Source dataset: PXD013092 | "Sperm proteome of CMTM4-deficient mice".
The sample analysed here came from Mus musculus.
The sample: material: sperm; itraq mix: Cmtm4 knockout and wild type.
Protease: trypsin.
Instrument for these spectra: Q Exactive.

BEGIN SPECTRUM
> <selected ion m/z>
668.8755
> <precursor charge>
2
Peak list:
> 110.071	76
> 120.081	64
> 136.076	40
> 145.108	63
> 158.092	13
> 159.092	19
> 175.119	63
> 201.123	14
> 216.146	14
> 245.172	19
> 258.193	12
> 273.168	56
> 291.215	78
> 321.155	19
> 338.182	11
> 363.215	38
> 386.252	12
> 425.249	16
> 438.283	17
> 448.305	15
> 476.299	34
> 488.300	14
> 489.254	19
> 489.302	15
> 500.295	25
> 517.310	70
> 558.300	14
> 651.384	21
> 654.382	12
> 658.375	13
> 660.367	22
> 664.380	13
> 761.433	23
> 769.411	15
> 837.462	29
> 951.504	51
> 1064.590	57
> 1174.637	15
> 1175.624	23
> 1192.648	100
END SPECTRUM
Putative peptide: [+144.1021]-QINWTVLYR
Match confidence: 99%
Also possible: nothing close
PTMs: an iTRAQ 4-plex tag on the N-terminus; Molecular formula: C60[13C]3H97N16[15N]O15; Mass error: -4.2 ppm; Explained intensity: 43%; Cleavages seen: 6 of 8; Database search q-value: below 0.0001; Protein match: Large ribosomal subunit protein eL24 (Rpl24, Q8BP67); Residues: 48-56; Organism: Mus musculus; Measured neutral mass: 1335.736 Da; Order not shown by the fragments: T5-L7
Ion assignments: 175.12 -> y1, 145.11 -> tag ion, 1064.59 -> y8, 273.17 -> b1, 951.50 -> y7, 136.08 -> imm. Y, 837.46 -> y6, 500.30 -> b3, 660.37 -> prec-NH3++, 651.38 -> y5, 321.16 -> y2-NH3, 245.17 -> a1, 159.09 -> imm. W, 769.41 -> b5-H2O, 158.09 -> y1-NH3, 386.25 -> b2, 338.18 -> y2